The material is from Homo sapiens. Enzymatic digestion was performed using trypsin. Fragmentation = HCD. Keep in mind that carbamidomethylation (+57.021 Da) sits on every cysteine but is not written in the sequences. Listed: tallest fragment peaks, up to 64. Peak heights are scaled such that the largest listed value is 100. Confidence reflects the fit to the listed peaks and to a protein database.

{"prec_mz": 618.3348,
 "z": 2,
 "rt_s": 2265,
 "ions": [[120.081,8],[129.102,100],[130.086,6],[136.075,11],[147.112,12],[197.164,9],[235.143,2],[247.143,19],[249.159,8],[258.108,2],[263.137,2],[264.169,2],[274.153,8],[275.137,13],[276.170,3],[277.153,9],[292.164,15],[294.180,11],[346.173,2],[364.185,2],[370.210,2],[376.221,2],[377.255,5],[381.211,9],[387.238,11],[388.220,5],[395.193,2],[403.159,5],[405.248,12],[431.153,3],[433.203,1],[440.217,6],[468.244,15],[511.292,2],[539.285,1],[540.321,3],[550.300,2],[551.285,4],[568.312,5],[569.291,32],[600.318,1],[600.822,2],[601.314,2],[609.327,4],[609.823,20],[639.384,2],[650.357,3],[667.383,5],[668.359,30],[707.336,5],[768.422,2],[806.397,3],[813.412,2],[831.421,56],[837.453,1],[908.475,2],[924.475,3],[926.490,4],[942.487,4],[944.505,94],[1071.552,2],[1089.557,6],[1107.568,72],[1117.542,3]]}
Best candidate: KYLYVTSSFK
Estimated probability: 0.99
Formula: C60H90N12O16
Theoretical neutral mass: 1234.6598 Da
Protein: MORC family CW-type zinc finger protein 1 (MORC1, Q86VD1)
Protein's organism: Homo sapiens
Neutral mass: 1234.655 Da
Order taken from the database: none
Annotation: 147.112 (y1), 294.180 (y2), 381.211 (y3), 468.244 (y4), 569.291 (y5), 668.359 (y6), 831.421 (y7), 944.505 (y8), 1107.568 (y9), 292.164 (b2), 405.248 (b3), 568.312 (b4), 667.383 (b5), 768.422 (b6), 942.487 (b8), 1089.557 (b9), 129.102 (y1-H2O), 130.086 (y1-NH3), 276.170 (y2-H2O), 277.153 (y2-NH3), 364.185 (y3-NH3), 813.412 (y7-H2O), 926.490 (y8-H2O), 274.153 (b2-H2O), 275.137 (b2-NH3), 387.238 (b3-H2O), 388.220 (b3-NH3), 550.300 (b4-H2O), 551.285 (b4-NH3), 650.357 (b5-NH3), 837.453 (b7-H2O), 924.475 (b8-H2O), 1071.552 (b9-H2O), 264.169 (a2), 377.255 (a3), 639.384 (a5), 609.327 (prec-H2O++), 609.823 (prec-NH3++), 235.143 (int. YV-CO), 263.137 (int. YV), 376.221 (int. LYV), 440.217 (int. YLY), 539.285 (int. YLYV), 120.081 (immonium F), 136.075 (immonium Y)